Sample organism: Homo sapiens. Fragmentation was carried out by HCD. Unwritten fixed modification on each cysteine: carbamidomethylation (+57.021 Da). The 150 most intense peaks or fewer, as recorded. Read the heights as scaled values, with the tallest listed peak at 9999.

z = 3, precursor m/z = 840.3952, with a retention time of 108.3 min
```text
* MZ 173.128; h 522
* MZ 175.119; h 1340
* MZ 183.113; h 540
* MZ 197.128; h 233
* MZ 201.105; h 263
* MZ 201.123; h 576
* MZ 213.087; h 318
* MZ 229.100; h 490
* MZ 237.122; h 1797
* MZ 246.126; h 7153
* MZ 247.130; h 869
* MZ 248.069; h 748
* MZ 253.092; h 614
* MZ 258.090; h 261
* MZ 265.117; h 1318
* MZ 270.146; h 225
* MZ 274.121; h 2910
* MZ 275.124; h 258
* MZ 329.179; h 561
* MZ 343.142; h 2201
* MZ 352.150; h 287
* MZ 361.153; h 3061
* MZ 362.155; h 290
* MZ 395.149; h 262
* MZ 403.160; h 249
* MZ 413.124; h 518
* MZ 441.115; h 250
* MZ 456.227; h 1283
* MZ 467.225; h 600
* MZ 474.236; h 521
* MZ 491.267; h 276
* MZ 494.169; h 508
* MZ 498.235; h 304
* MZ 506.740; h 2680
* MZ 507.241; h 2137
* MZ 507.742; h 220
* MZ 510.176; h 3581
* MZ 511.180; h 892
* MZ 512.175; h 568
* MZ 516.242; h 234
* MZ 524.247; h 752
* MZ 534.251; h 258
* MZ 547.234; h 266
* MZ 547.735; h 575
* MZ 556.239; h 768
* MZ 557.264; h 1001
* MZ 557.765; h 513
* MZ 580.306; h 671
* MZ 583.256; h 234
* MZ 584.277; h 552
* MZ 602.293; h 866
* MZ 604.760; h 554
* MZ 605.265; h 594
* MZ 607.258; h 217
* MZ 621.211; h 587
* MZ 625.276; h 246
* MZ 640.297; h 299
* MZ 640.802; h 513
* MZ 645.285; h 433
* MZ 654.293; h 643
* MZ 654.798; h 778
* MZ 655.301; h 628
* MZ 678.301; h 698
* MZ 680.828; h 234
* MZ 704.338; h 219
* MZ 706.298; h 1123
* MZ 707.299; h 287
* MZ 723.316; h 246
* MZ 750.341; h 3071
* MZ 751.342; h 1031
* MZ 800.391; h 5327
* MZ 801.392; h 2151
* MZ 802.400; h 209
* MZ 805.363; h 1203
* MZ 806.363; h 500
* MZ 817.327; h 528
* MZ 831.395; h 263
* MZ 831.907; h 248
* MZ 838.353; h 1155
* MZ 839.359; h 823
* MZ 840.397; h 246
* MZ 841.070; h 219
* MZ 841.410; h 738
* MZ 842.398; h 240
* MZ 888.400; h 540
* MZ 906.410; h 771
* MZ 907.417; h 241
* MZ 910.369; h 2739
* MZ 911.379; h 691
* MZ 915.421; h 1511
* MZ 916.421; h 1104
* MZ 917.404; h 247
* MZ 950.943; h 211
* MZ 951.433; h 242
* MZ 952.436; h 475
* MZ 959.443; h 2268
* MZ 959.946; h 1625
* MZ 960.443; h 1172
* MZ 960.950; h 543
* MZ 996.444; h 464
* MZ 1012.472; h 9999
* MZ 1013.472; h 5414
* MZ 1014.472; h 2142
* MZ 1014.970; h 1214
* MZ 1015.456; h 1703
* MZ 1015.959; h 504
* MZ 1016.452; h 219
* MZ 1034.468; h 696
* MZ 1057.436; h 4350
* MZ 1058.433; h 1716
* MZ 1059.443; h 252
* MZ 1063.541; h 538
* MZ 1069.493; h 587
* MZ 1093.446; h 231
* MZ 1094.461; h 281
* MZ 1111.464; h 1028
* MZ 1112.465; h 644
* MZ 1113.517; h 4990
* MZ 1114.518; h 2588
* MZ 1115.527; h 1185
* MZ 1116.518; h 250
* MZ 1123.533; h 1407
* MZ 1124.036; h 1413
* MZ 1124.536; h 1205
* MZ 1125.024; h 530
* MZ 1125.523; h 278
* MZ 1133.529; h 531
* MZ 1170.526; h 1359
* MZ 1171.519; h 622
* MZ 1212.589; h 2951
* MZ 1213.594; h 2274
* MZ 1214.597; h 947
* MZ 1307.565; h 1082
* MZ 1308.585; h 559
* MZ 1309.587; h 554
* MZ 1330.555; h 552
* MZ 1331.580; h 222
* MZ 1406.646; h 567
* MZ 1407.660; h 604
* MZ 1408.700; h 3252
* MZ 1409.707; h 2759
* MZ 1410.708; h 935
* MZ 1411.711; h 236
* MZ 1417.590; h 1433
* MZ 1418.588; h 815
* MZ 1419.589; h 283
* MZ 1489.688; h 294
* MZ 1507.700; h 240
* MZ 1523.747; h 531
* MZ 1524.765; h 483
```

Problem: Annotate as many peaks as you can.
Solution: y1 175.119; y3 467.225; y4 580.306; y6 800.391; y7 915.421; y8 1012.472; y8^2 506.740; y9 1113.517; y9^2 557.264; y10 1212.589; y12 1408.700; y13 1523.747; y16^2 959.443; y19^2 1123.533; b2 274.121; b3 361.153; b4 474.236; b5 602.293; b8 996.444; b9 1111.464; b9^2 556.239; b10^2 604.760; b11^2 654.293; b12 1406.646; b13 1507.700; y16-17^2 950.943; b3-18 343.142; b4-18 456.227; b5-18 584.277; b9-18 1093.446; b9-18^2 547.234; b11-18^2 645.285; b13-18 1489.688; a2 246.126; parent^3 840.397; internal LS-28 173.128; internal LS-18 183.113; internal PV 197.128; internal LS 201.123; internal DP 213.087; internal HD 253.092; internal PC 258.090; internal SLQ 329.179; internal PCH 395.149; internal CHD 413.124; internal PCHD 510.176; internal PCHDPV 706.298; a2 13C 247.130; b2 13C 275.124; b3 13C 362.155; y8^2 13C 507.241; y8^2 13C2 507.742; internal PCHD 13C 511.180; y9^2 13C 557.765; b10^2 13C 605.265; b11^2 13C 654.798; b11^2 13C2 655.301; internal PCHDPV 13C 707.299; y6 13C 801.392; y6 13C2 802.400; y7 13C 916.421; y16^2 13C 959.946; y16^2 13C2 960.443; y16^2 13C3 960.950; y8 13C 1013.472; y8 13C2 1014.472; b9 13C 1112.465; y9 13C 1114.518; y9 13C2 1115.527; y19^2 13C 1124.036; y19^2 13C2 1124.536; y10 13C 1213.594; y10 13C2 1214.597; b12 13C 1407.660; y12 13C 1409.707; y12 13C2 1410.708; y12 13C3 1411.711

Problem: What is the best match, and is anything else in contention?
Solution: CLSLQPCHDPVVTPDGYLYER 0.99

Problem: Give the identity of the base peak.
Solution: The ion y8 gives the peak at m/z 1012.472; it corresponds to the last 8 residues (PDGYLYER), charge 1+.